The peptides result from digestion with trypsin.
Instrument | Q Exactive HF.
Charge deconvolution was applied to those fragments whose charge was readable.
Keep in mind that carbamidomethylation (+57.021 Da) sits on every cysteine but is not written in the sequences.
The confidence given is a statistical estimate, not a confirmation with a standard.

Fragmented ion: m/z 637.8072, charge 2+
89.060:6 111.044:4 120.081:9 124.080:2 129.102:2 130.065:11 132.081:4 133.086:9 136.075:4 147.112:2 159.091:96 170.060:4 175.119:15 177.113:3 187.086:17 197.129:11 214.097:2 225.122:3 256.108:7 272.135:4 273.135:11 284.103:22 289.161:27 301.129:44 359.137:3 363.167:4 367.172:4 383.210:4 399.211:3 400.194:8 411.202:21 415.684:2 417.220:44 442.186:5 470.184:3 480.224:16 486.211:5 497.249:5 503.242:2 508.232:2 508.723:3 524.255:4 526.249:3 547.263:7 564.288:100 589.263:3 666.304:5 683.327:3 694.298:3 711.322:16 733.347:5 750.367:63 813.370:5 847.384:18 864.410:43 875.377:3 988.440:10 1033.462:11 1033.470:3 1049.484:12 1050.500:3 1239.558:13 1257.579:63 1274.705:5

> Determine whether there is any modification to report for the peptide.
Yes, it carries cyclisation to pyroglutamate on the N-terminus.

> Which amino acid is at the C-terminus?
The residue is arginine (R).

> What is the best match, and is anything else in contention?
* [Gln->pyro-Glu]-QIWNWFQNR (secure, 99%)

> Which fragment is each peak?
120.08 Imm-F
159.09 Imm-W
175.12 y1
197.13 a2
225.12 b2
272.14 y2-NH3
273.14 WN-CO internal
289.16 y2
301.13 WN internal
367.17 y5-NH3^2
383.21 a3
399.21 y3-H2O
400.19 y3-NH3
411.20 b3
417.22 y3
547.26 y4-NH3
564.29 y4
683.33 a5
694.30 b5-NH3
711.32 b5
733.35 y5-NH3
750.37 y5
847.38 y6-NH3
864.41 y6
1033.46 y7-NH3

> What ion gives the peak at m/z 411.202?
The ion at m/z 411.202 is b3, corresponding to the first 3 residues (QIW), charge 1+.

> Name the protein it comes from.
Protein SAWADEE HOMEODOMAIN HOMOLOG 2 (SHH2, Q8RWJ7), residues 62 to 70 (shared; other genes: 3).